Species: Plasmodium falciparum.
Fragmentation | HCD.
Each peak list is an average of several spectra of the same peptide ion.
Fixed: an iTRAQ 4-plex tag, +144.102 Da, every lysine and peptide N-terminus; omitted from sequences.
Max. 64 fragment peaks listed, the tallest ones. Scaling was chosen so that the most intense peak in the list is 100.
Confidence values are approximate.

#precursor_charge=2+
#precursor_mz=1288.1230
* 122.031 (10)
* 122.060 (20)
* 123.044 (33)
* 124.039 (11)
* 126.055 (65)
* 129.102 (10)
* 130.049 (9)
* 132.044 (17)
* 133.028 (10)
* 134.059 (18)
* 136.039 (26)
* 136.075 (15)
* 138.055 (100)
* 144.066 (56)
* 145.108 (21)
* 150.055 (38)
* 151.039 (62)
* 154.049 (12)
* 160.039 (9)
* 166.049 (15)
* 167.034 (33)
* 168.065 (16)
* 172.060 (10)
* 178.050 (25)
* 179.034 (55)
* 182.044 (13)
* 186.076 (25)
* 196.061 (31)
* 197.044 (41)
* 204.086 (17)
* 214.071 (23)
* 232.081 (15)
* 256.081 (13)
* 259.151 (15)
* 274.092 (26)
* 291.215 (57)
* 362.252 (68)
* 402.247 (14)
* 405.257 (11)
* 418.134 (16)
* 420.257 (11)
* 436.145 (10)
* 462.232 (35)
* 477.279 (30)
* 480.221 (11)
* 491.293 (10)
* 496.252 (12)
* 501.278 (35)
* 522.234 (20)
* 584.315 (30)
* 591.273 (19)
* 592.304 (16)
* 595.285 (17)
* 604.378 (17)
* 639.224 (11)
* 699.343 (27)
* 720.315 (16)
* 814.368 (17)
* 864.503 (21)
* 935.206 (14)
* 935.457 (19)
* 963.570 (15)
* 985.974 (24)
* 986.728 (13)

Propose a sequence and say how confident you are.
NIET[+79.9663]DDEEETLVVKDDAK (prob. 98%)

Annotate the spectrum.
cleaved tag	145.108
b1	259.151
y1	291.215
y2	362.252
y3	477.279
b3	501.278
b4-H3PO4	584.315
y4	592.304
b5-H3PO4	699.343
b6-H3PO4	814.368
y5	864.503
y6	963.570

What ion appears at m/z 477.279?
At m/z 477.279: y3, corresponding to the last 3 residues (DAK), charge 1+.

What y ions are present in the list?
y1, y2, y3, y4, y5 and y6.